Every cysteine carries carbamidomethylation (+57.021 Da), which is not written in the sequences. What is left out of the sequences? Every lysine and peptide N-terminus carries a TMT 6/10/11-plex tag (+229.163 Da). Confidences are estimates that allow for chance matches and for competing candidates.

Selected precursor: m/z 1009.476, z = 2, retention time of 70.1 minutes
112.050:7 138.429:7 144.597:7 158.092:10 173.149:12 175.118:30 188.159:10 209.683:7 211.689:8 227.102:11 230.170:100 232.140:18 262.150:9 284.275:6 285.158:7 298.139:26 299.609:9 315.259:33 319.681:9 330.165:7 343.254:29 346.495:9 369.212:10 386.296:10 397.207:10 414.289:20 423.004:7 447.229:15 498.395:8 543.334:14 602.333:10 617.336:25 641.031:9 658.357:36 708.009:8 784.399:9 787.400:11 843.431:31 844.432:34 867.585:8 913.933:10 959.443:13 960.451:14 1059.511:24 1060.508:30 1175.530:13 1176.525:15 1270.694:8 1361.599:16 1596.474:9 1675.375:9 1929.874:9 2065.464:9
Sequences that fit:
- LAEDEGDSEPEAVGQSR, 0.99
Mods: only the fixed ones; Matched intensity: 69%; Bonds covered: 12 of 16; Protein: Tyrosine-protein kinase BAZ1B (BAZ1B, Q9UIG0); Protein's organism: Homo sapiens; Neutral mass: 2016.937 Da
Matched peaks: 158.092 y1-17, 175.118 y1, 227.102 internal EP, 230.170 whole tag, 262.150 y2, 285.158 internal VGQ, 298.139 internal PEA, 315.259 a1, 343.254 b1, 386.296 a2, 397.207 internal PEAV, 414.289 b2, 447.229 y4, 543.334 b3, 617.336 y6, 658.357 b4, 787.400 b5, 843.431 y8, 844.432 b6, 959.443 b7, 960.451 b7 M+1, 1059.511 y10, 1060.508 y10 M+1, 1175.530 b9, 1176.525 b9 M+1

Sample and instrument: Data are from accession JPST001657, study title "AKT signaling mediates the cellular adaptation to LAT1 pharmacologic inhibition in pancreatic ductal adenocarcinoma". Biological source: Homo sapiens. Conditions of this sample: strain: MIA PaCa-2; material: cells. The peptides result from digestion with trypsin. The mass spectrometer used for acquisition was Q Exactive.